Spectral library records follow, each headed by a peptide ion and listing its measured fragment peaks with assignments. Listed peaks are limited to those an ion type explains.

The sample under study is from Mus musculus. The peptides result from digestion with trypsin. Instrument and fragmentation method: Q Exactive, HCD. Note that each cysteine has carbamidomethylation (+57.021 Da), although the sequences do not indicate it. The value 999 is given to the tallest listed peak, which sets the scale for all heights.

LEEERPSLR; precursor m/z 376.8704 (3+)
84.045 91 E-H2O immonium
86.097 999 L/I immonium
102.055 107 E immonium
112.087 79 R-NH3 immonium
158.092 71 y1-NH3
175.118 258 y1
215.139 198 a2
236.647 27 y4²⁺
243.133 43 b2
306.184 29 y5-NH3²⁺
314.697 147 y5²⁺
379.219 311 y6²⁺
434.735 96 y7-H2O²⁺
443.740 464 y7²⁺
472.287 284 y4
499.256 230 y8-H2O²⁺
508.262 711 y8²⁺
611.361 34 y5-NH3
740.402 47 y6-NH3
Confidence: very high